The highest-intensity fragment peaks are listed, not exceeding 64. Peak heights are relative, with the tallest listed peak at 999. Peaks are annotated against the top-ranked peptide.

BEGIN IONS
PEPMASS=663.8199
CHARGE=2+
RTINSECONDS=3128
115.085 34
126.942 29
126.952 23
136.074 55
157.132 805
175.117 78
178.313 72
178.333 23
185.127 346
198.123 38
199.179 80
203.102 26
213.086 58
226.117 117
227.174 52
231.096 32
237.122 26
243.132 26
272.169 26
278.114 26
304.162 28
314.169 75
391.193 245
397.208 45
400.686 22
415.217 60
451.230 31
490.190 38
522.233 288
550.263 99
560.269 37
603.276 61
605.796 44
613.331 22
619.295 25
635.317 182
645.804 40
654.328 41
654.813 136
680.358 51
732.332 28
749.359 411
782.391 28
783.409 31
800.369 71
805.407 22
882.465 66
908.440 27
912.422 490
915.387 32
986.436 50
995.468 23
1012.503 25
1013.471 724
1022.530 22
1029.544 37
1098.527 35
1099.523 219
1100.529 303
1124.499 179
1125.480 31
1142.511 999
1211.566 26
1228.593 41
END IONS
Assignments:
* 136.074 = immonium Y
* 157.132 = a2
* 175.117 = y1
* 185.127 = b2
* 203.102 = int(ET-CO)
* 213.086 = int(ET-H2O)
* 231.096 = int(ET)
* 243.132 = int(IE)
* 278.114 = int(YN)
* 304.162 = y2
* 314.169 = b3
* 391.193 = y3
* 397.208 = b4-H2O
* 415.217 = b4
* 522.233 = y4
* 560.269 = b5-H2O
* 619.295 = y10-H2O^2+
* 635.317 = y5
* 654.813 = prec-H2O^2+
* 732.332 = y6-NH3
* 749.359 = y6
* 805.407 = b7
* 912.422 = y7
* 995.468 = y8-H2O
* 1013.471 = y8
* 1124.499 = y9-H2O
* 1125.480 = y9-NH3
* 1142.511 = y9
Ranking:
1) AIETYNLMSER, 0.99
PTMs: none; Calculated monoisotopic mass: 1325.6286 Da; Matched intensity: 73%; Neutral mass: 1325.625 Da; Order not shown by the fragments: A1-I2

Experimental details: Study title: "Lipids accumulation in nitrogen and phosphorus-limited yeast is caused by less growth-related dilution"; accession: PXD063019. Species in the dataset: Yarrowia lipolytica and Rhodotorula toruloides. Experimental condition: strain: IFO0880; material: cells; method: label-free data-dependent acquisition, Orbitrap Fusion Lumos. Protease for the digest: trypsin. Fragmentation method: HCD.